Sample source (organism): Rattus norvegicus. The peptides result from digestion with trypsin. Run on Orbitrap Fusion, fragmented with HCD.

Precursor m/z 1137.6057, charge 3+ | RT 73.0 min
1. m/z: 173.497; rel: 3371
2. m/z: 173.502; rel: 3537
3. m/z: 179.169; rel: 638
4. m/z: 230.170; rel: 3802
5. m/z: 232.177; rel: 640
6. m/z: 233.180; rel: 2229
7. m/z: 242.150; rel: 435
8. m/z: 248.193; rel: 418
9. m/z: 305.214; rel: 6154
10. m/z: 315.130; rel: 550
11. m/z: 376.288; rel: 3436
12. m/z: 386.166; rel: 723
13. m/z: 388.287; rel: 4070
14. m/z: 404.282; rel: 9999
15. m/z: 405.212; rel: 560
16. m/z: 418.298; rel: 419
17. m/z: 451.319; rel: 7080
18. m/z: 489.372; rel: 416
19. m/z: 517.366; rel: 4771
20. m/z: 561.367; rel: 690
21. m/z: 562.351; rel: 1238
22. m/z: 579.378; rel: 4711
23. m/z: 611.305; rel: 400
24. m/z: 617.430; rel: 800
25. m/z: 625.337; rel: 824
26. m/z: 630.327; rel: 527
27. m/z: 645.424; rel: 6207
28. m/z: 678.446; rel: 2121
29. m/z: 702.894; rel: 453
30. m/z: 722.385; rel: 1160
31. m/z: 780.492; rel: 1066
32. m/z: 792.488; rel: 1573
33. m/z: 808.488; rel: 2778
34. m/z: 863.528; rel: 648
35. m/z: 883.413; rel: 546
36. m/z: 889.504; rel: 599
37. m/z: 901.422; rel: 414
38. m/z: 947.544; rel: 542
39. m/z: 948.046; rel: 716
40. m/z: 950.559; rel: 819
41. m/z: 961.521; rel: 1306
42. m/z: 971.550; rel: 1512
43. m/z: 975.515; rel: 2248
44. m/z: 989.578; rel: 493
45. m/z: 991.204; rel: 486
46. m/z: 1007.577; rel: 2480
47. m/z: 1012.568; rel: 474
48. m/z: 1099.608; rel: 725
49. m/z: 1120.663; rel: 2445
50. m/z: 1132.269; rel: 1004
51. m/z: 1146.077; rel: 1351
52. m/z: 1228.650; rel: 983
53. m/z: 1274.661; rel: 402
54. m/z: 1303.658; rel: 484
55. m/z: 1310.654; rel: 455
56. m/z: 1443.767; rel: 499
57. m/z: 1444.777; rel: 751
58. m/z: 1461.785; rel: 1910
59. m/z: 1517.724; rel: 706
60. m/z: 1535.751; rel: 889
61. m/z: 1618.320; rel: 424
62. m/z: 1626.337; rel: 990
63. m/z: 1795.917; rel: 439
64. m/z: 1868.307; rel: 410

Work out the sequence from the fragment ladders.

A neutral mass of 3409.795 Da follows from the precursor at m/z 1137.6057 with charge 3+.

y series | from C-terminus | start H2O + H+ (19.018):
y1 451.319: +432.301 = K(+304.21)
y2 579.378: +128.059 = Q
y3 678.446: +99.068 = V
y4 792.488: +114.042 = N
y5 863.528: +71.040 = A
y6 950.559: +87.031 = S
y7 1007.577: +57.018 = G
y8 1120.663: +113.086 = L/I
y? 1461.785: +341.122 = residues not identified by this step
From the final y ion to the full peptide (MH+): 1949.02 = residues not identified by this step

Series: b; read from: N-terminus; start: a proton (1.007):
b1 404.282: +403.275 = V with the terminal +304.21
b2 517.366: +113.084 = L/I
b3 645.424: +128.058 = Q
b4 808.488: +163.064 = Y
b5 971.550: +163.062 = Y
b6 1099.608: +128.058 = Q
b7 1228.650: +129.042 = E
b9 1517.724: +289.074 = maybe C(+57.02) + E; order not shown

Across the two ladders, b 1517.724 to the complement of y 1461.785: 432.30 = K(+304.21)

Reading, N- to C-terminus: (tmtpro)-VLQYYQE[289.074 Da]K(tmtpro)[341.122 Da]LGSANVQK(tmtpro) (unresolved stretches are given as masses). I and L are not distinguished.

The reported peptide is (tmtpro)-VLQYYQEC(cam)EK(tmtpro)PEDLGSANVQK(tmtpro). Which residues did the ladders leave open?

- C(cam)E: calculated 289.073, observed 289.074
- PED: calculated 341.122, observed 341.122
Total: 3409.801 Da calculated, 3409.795 Da from the precursor.

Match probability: 99%
Peaks accounted for:
- 242.150: int. LQ
- 305.214: tag ion
- 376.288: a1
- 404.282: b1
- 405.212: int. LQY
- 451.319: y1
- 489.372: a2
- 517.366: b2
- 561.367: y2-H2O
- 562.351: y2-NH3
- 579.378: y2
- 617.430: a3
- 645.424: b3
- 678.446: y3
- 722.385: y11-H2O++
- 780.492: a4
- 792.488: y4
- 808.488: b4
- 863.528: y5
- 947.544: y12++
- 948.046: y12++ isotope
- 950.559: y6
- 971.550: b5
- 975.515: b10++
- 1007.577: y7
- 1099.608: b6
- 1120.663: y8
- 1146.077: b13++
- 1228.650: b7
- 1443.767: y11-H2O
- 1444.777: y11-H2O isotope
- 1461.785: y11
- 1517.724: b9